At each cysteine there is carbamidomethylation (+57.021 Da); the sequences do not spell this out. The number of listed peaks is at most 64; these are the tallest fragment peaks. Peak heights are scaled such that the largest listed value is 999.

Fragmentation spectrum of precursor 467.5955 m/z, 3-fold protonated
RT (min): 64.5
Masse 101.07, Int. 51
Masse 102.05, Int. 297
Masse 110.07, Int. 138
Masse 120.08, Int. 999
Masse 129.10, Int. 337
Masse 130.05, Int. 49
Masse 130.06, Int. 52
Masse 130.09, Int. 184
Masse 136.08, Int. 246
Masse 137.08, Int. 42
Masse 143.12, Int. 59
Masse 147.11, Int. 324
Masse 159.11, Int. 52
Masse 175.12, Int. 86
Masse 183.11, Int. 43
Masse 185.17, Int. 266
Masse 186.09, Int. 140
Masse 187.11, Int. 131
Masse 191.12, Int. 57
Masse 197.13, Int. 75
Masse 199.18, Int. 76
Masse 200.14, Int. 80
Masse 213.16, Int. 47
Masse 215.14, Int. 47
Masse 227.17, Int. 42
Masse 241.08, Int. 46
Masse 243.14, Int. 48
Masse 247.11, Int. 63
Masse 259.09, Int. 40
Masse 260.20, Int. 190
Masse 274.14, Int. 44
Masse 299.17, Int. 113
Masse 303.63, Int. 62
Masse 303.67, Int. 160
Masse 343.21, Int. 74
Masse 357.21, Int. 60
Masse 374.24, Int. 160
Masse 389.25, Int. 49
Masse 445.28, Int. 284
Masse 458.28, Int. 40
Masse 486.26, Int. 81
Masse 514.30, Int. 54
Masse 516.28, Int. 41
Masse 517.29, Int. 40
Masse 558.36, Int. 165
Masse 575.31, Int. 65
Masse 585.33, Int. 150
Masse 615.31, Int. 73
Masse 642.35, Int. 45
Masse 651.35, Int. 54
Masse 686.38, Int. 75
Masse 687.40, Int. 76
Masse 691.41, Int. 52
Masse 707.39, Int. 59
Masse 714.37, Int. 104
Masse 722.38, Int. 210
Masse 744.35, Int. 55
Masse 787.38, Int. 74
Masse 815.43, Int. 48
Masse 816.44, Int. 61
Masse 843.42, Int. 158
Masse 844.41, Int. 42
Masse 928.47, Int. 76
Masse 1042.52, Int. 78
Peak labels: imm. E = 102.05, y1-H2O = 129.10, y1-NH3 = 130.09, y1 = 147.11, a2 = 159.11, b2 = 187.11, y2 = 260.20, LAN internal = 299.17, b3 = 343.21, y3-NH3 = 357.21, y3 = 374.24, y4 = 445.28, SRLE internal = 486.26, y5 = 558.36, b5 = 585.33, y11-H2O++ = 642.35, y11++ = 651.35, a6 = 686.38, y6 = 687.40, b6 = 714.37, a7 = 815.43, y7 = 816.44, b7 = 843.42
Top candidate: VSRLEEELANLK
Reliability: 99%
Molecular formula: C60H105N17O21 | Calculated mass: 1399.7671 Da | Error: -1.7 ppm | Cleavages seen: 10 of 11 | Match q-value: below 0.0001 | Observed mass: 1399.765 Da

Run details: Species in the dataset: Caenorhabditis elegans and Homo sapiens. Enzyme used for proteolysis: trypsin. Which instrument and fragmentation? Q Exactive HF and HCD.